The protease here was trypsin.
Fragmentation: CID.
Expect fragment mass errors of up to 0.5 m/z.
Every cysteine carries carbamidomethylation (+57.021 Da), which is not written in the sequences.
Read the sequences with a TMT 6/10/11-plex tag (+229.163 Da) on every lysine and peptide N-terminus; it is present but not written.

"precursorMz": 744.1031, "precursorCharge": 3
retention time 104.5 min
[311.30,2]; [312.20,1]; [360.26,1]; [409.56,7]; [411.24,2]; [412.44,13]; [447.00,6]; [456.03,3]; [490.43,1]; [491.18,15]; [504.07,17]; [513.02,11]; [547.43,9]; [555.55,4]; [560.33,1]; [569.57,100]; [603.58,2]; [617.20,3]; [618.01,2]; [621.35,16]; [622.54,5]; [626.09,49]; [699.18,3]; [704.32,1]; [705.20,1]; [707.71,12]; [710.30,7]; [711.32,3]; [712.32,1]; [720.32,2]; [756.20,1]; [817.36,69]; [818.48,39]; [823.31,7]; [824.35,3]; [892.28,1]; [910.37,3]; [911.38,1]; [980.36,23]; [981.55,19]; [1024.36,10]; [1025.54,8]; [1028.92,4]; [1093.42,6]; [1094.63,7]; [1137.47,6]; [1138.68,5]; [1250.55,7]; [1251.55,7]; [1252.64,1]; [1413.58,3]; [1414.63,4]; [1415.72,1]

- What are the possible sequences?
  AFVYLSNLLYPVPLVHR (prob. 99%)

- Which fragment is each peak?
  491.18 -> y8^2, 547.43 -> y9^2, 569.57 -> b8^2, 603.58 -> y10^2, 621.35 -> y5, 622.54 -> y5 iso1, 626.09 -> b9^2, 707.71 -> b10^2, 710.30 -> b4, 711.32 -> b4 iso1, 720.32 -> y6, 817.36 -> y7, 818.48 -> y7 iso1, 823.31 -> b5, 824.35 -> b5 iso1, 910.37 -> b6, 911.38 -> b6 iso1, 980.36 -> y8, 1024.36 -> b7, 1028.92 -> b16^2, 1093.42 -> y9, 1137.47 -> b8, 1250.55 -> b9, 1413.58 -> b10

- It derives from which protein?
  Kinesin-like protein KIF1A (Kif1a, P33173), residues 853 to 869.

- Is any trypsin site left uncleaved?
  None present.

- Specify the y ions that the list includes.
  y5, y6, y7, y8, y9 and y10.